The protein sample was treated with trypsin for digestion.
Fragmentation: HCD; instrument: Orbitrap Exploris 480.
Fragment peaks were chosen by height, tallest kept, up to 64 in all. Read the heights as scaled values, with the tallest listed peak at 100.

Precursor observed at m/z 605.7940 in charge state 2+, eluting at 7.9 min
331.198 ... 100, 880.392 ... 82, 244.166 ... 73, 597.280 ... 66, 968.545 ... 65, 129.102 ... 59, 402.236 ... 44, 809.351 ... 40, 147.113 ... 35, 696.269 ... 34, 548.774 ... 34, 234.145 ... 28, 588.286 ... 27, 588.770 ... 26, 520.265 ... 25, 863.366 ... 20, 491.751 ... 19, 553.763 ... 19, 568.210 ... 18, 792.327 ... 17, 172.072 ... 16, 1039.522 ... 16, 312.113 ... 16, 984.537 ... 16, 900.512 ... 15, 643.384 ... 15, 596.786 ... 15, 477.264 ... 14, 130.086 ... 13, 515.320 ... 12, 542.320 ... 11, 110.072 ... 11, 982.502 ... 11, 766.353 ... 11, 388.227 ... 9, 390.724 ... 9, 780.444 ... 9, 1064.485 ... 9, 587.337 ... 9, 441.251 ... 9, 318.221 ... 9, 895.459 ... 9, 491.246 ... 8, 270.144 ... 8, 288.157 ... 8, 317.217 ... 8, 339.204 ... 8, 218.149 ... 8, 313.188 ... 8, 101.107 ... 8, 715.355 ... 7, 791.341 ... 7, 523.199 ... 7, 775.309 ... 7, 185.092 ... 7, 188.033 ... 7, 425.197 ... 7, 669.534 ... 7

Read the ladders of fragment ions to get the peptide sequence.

The precursor's neutral mass is 1209.573 Da, given m/z 605.7940 and charge 2+.

y ladder as read from the C-terminus, with water plus a proton (19.018) as the base:
y1 147.113: +128.095 = K
y2 234.145: +87.032 = S
y3 331.198: +97.053 = P
y4 402.236: +71.038 = A
y5 515.320: +113.084 = L/I
y6 643.384: +128.064 = Q
y7 780.444: +137.060 = H
y8 895.459: +115.015 = D
y9 982.502: +87.043 = S
y10 1039.522: +57.020 = G
Last y ion to whole peptide (MH+): 171.06 = possibly G + N (order not shown)

b ladder, starting at 1.007 for a proton, read from the N-terminus:
b2 172.072: +171.065 = possibly G + N (order not shown)
b? 568.210: +396.138 = an unresolved gap
b? 696.269: +128.059 = Q
b? 809.351: +113.082 = L/I
b? 880.392: +71.041 = A
b? 1064.485: +184.093 = possibly P + S (order not shown)
How far from the last b ion to MH+ minus water? 128.09 = K

Partial sequence: (171.065 Da)GSDHQLAPSK. L = Leu or Ile.

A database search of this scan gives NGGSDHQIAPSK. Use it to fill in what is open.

- NG: calculated 171.064, observed 171.065
The whole peptide comes to 1209.574 Da, against 1209.573 measured.

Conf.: 0.99
Assignments: 101.107 (imm(K)) | 110.072 (imm(H)) | 129.102 (y1-18) | 130.086 (y1-17) | 147.113 (y1) | 172.072 (b2) | 185.092 (internal PS) | 234.145 (y2) | 313.188 (y3-18) | 331.198 (y3) | 390.724 (y7^2) | 402.236 (y4) | 491.751 (y9^2) | 515.320 (y5) | 520.265 (y10^2) | 548.774 (y11^2) | 568.210 (b6) | 596.786 (prec-18^2) | 597.280 (prec-17^2) | 643.384 (y6) | 696.269 (b7) | 780.444 (y7) | 791.341 (b8-18) | 792.327 (b8-17) | 809.351 (b8) | 863.366 (b9-17) | 880.392 (b9) | 895.459 (y8) | 982.502 (y9) | 1039.522 (y10) | 1064.485 (b11)